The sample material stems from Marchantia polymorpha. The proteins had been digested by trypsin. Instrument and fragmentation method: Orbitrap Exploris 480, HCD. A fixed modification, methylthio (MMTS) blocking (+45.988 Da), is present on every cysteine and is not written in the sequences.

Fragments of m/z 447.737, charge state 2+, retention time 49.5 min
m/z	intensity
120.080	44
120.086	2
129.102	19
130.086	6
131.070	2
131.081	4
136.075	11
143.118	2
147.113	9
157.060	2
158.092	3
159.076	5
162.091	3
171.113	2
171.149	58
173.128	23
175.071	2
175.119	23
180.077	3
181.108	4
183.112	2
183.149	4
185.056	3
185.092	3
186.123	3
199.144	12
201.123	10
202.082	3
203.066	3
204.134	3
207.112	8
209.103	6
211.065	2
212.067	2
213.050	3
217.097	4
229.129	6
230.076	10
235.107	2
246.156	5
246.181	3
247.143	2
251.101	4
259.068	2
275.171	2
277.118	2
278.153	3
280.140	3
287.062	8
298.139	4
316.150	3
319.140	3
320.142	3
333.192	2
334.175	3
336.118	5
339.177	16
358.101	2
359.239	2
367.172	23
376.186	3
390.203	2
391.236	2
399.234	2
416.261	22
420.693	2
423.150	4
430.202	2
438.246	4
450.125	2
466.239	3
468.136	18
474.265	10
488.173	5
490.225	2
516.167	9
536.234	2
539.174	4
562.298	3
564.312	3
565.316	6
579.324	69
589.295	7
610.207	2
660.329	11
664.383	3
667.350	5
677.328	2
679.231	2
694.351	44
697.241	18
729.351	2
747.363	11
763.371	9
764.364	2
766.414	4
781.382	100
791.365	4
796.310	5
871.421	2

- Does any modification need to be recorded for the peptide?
  No, none.

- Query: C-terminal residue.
  Arginine (R).

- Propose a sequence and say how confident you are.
  ISDYGLAR (confidence 0.99)

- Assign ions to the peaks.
  136.075 = imm(Y); 143.118 = internal GL-CO; 158.092 = y1-NH3; 171.113 = internal GL; 173.128 = a2; 175.071 = internal SD-CO; 175.119 = y1; 183.112 = b2-H2O; 185.056 = internal SD-H2O; 201.123 = b2; 203.066 = internal SD; 229.129 = y2-NH3; 246.156 = y2; 298.139 = b3-H2O; 316.150 = b3; 334.175 = internal YGL; 336.118 = internal DYG; 359.239 = y3; 399.234 = y4-NH3; 416.261 = y4; 423.150 = internal SDYG; 536.234 = b5; 562.298 = y5-NH3; 579.324 = y5; 677.328 = y6-NH3; 694.351 = y6; 763.371 = y7-H2O; 781.382 = y7